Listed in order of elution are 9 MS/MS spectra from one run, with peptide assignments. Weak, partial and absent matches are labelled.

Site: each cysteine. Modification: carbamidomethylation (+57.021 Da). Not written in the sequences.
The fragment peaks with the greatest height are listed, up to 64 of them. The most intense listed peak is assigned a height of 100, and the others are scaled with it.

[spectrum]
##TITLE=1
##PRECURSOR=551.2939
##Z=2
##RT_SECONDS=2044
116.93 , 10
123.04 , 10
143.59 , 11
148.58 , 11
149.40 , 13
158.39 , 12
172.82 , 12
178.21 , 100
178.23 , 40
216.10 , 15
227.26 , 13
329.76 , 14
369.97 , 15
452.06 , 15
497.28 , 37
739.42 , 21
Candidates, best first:
  SQFK[+114.0429]GPAPR: 0.90
Protein: Actin-related protein 2/3 complex subunit 3 (ARPC3, O15145)
Precursor neutral mass: 1100.573 Da
Assignments: 216.10 [b2]; 497.28 [y5]; 739.42 [y6]

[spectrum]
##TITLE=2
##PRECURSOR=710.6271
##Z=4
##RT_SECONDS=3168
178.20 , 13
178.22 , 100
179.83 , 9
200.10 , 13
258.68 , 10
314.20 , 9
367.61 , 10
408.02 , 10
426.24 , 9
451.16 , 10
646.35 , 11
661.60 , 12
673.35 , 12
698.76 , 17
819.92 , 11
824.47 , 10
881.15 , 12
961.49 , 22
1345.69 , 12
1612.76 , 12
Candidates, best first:
  AQYK[+114.0429]SLIGVEYKPVSATGAEDKDKK: 0.55
Precursor neutral mass: 2838.479 Da
Assignments: 200.10 [b2]; 673.35 [y13(2+)]; 961.49 [y18(2+)]; 1345.69 [y13]

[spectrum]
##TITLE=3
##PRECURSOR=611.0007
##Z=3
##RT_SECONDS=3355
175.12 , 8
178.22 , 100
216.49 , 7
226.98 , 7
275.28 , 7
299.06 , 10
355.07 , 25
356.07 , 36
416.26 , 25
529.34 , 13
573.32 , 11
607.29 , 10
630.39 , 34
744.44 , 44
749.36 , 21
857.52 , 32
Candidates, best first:
  KQMADTGK[+114.0429]LNTLLQR: 0.70
  K[+114.0429]QMADTGKLNTLLQR: 0.20
Protein: Heterogeneous nuclear ribonucleoprotein U (HNRNPU, Q00839)
Precursor neutral mass: 1829.980 Da
Assignments (first sequence): 175.12 [y1]; 416.26 [y3]; 529.34 [y4]; 630.39 [y5]; 744.44 [y6]; 857.52 [y7]

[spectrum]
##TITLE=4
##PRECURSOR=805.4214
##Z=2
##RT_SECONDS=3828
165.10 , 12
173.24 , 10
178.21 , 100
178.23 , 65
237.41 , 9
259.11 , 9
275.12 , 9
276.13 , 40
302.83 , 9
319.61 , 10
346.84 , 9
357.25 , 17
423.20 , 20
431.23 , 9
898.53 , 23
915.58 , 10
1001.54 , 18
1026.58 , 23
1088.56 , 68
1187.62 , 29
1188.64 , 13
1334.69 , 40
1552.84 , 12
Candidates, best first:
  FQFVSGADEK[+114.0429]VLR: 0.90
Protein: Elongator complex protein 2 (ELP2, Q6IA86)
Precursor neutral mass: 1608.828 Da
Assignments: 259.11 [b2-NH3]; 276.13 [b2]; 423.20 [b3]; 1001.54 [y8]; 1088.56 [y9]; 1187.62 [y10]; 1334.69 [y11]

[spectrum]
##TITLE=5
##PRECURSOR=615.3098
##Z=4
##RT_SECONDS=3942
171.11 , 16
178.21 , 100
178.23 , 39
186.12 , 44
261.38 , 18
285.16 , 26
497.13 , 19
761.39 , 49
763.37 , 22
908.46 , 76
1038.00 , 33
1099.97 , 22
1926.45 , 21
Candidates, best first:
  VANVIVDHSLQDCVFSK[+114.0429]EAGR: 0.90
Protein: MIF4G domain-containing protein (MIF4GD, A9UHW6)
Precursor neutral mass: 2457.210 Da
Assignments: 171.11 [b2]; 285.16 [b3]; 761.39 [y6]; 763.37 [y19(3+)]; 908.46 [y7]; 1038.00 [y17(2+)]

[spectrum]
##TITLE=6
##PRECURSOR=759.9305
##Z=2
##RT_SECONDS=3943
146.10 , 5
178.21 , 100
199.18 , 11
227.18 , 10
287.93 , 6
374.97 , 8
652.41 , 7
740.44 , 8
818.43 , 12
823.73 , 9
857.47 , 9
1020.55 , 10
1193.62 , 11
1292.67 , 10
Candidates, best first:
  ILVEFVVDSQK[+114.0429]K: 0.85
Protein: Outer kinetochore KNL1 complex subunit ZWINT (ZWINT, O95229)
Precursor neutral mass: 1517.846 Da
Assignments: 199.18 [a2]; 227.18 [b2]; 818.43 [y6]; 1193.62 [y9]; 1292.67 [y10]

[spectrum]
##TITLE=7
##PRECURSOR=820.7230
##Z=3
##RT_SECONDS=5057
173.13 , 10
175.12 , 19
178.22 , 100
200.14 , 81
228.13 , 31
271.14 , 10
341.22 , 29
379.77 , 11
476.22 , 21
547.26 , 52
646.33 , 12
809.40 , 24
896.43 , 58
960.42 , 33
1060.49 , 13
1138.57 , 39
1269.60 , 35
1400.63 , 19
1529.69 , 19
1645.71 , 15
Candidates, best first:
  NLLTVTSSDEMMK[+114.0429]SYVAWDR: 0.99
Protein: DNA-dependent protein kinase catalytic subunit (PRKDC, P78527)
Precursor neutral mass: 2459.147 Da
Assignments: 175.12 [y1]; 200.14 [a2]; 228.13 [b2]; 341.22 [b3]; 476.22 [y3]; 547.26 [y4]; 646.33 [y5]; 809.40 [y6]; 896.43 [y7]; 960.42 [y15(2+)]; 1138.57 [y8]; 1269.60 [y9]; 1529.69 [y11]

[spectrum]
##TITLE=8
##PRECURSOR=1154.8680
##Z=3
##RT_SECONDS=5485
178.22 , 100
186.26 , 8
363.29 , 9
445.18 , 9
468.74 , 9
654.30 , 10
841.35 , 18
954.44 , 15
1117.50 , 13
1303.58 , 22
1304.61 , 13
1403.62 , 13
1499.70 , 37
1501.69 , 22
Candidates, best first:
  FNQTYQLAHGTAEEK[+114.0429]MPVWYIMDEFGSR: 0.60
Precursor neutral mass: 3461.582 Da
Assignments: 841.35 [y7]; 954.44 [y8]; 1117.50 [y9]; 1303.58 [y10]; 1499.70 [y12]

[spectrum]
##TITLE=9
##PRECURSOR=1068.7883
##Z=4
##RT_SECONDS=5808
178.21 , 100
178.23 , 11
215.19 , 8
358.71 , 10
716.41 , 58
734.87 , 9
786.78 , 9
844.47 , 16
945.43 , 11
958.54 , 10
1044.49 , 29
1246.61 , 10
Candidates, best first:
  NHDHQEIAVPVANLK[+114.0429]LSCQPMLSLDDFQLQPPVTFR: 0.60
Precursor neutral mass: 4271.124 Da
Assignments: 358.71 [y6(2+)]; 716.41 [y6]; 844.47 [y7]; 945.43 [b8]; 1044.49 [b9]; 1246.61 [y21(2+)]

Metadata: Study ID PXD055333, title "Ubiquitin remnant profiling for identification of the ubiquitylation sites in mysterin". Species sampled: Homo sapiens. The sample: strain: HEK293T; material: cells; genotype: mysterin RING finger and RZ finger mutant (H4014N/H4509A) overexpression; extract: K-ε-GG ubiquitin remnant peptide enrichment. Peptides were produced with trypsin as the protease. The fragmentation method was HCD, and the measurements were made on Orbitrap Fusion Lumos.